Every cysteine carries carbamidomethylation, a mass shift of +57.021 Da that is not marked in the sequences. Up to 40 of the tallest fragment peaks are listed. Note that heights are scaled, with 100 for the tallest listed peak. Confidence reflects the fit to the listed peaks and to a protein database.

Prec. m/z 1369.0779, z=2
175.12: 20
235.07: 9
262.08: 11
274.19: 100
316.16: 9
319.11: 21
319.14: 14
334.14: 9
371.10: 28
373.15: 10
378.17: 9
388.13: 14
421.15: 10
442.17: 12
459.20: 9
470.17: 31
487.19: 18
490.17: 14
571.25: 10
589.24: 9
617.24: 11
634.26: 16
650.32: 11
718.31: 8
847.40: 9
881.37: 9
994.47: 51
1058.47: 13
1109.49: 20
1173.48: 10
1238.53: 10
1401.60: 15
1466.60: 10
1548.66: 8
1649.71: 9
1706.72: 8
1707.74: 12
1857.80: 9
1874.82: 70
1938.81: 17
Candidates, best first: {"GNM[+15.9949]SVFFPAGTFYEDFNM[+15.9949]NFDVR": "90%"}
Modifications: oxidation on M3 and oxidation on M18 | Calculated mass: 2736.1625 Da | Bond coverage: 7 of 22 | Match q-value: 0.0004 | Protein match: Zoocin A peptidase family M23 (Fjoh_0119, A5FNQ4) | Location: 377-399 | Measured neutral mass: 2736.141 Da | Order taken from the database: G1-M3, S4-F7, P8-E14, F16-M18, N19-D21
Peak labels:
- y1, 175.12
- y2, 274.19
- y5, 650.32
- y8, 1058.47
- y9, 1173.48
- y16, 1938.81
- b3, 319.11
- y7-CH4SO, 847.40
- y8-CH4SO, 994.47
- y9-CH4SO, 1109.49
- y10-CH4SO, 1238.53
- y11-CH4SO, 1401.60
- y12-CH4SO, 1548.66
- y13-CH4SO, 1649.71
- y14-CH4SO, 1706.72
- y16-CH4SO, 1874.82
- b4-H2O, 388.13
- b5-H2O, 487.19
- b6-H2O, 634.26
- int(FPA), 316.16
- int(M[+15.9949]SV), 334.14
- y14-CH4SO 13C, 1707.74

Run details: Sample organism: Flavobacterium johnsoniae UW101. The sample: strain: UW101; material: soluble fraction; extract: SDS-PAGE gel bands, trypsin digest. Digestion was done with trypsin. Recorded on Orbitrap Fusion Lumos.